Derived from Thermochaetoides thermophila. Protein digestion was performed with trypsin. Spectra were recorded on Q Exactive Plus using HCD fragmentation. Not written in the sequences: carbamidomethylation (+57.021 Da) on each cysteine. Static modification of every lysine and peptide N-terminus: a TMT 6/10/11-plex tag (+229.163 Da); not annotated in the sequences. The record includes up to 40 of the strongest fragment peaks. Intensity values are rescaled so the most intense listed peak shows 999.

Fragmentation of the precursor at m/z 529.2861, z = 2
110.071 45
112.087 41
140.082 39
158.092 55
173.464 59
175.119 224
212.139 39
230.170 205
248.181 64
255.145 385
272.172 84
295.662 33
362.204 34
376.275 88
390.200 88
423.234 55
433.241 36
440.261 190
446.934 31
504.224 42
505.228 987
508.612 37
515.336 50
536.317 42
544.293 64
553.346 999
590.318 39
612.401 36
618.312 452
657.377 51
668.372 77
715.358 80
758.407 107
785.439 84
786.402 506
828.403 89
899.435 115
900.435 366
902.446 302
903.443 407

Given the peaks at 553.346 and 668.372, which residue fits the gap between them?
The residue mass of aspartate (D) is 115.027, which matches the gap of 115.026.

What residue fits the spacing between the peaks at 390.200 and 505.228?
Gap 115.028: aspartate (D), residue mass 115.027.

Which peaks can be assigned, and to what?
- 175.119: y1
- 272.172: y2
- 440.261: y4
- 553.346: y5
- 668.372: y6
- 390.200: b1
- 505.228: b2
- 618.312: b3
- 715.358: b4
- 786.402: b5
- 158.092: y1-17
- 255.145: y2-17
- 423.234: y4-17
- 536.317: y5-17
- 362.204: a1
- 590.318: a3
- 758.407: a5
- 112.087: imm. R-17
- 230.170: whole tag

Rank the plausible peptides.
CDIPAPR, probability 99%